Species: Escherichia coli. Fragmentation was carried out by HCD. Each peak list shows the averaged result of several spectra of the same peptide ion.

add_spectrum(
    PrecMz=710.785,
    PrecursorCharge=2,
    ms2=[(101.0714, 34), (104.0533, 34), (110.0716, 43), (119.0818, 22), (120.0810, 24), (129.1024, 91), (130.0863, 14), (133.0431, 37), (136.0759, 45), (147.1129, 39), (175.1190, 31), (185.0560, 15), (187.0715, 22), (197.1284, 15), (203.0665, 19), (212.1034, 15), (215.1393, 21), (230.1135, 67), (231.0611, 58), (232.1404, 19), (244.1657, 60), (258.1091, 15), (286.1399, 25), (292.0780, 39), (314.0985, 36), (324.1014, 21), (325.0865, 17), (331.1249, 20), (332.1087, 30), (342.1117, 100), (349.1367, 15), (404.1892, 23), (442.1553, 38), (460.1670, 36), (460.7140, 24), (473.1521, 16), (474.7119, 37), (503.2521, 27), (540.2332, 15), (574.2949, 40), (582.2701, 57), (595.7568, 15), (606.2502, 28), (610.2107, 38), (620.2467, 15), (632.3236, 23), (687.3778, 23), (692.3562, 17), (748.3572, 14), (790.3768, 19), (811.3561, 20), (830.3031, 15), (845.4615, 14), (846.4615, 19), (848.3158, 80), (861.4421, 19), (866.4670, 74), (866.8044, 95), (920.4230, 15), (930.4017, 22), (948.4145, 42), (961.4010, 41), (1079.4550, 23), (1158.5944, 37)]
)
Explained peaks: y2 (342.1117) | y3 (473.1521) | y4 (610.2107) | y6 (848.3158) | y7 (961.4010) | y9++ (595.7568) | b2 (231.0611) | b3 (332.1087) | b4 (460.1670) | b7 (811.3561) | b8 (948.4145) | b8++ (474.7119) | b9 (1079.4550) | b9++ (540.2332) | b10++ (620.2467) | y2-H2O (324.1014) | y6-H2O (830.3031) | b3-H2O (314.0985) | b4-H2O (442.1553) | b8-H2O (930.4017) | a2 (203.0665) | a8 (920.4230) | Q immonium (101.0714) | M immonium (104.0533) | H immonium (110.0716) | C(cam) immonium (133.0431) | Y immonium (136.0759)
Sequence: DDTQIHTHMC[+57.0215]Y
Reliability: 99%
Formula: C58H85N17O21S2
Theoretical neutral mass: 1419.5547 Da
Bonds covered: 8 of 10
From protein: 5-methyltetrahydropteroyltriglutamate--homocysteine methyltransferase (metE, P25665)
Position in protein: 634-644
Residues the ladder does not order: H6-T7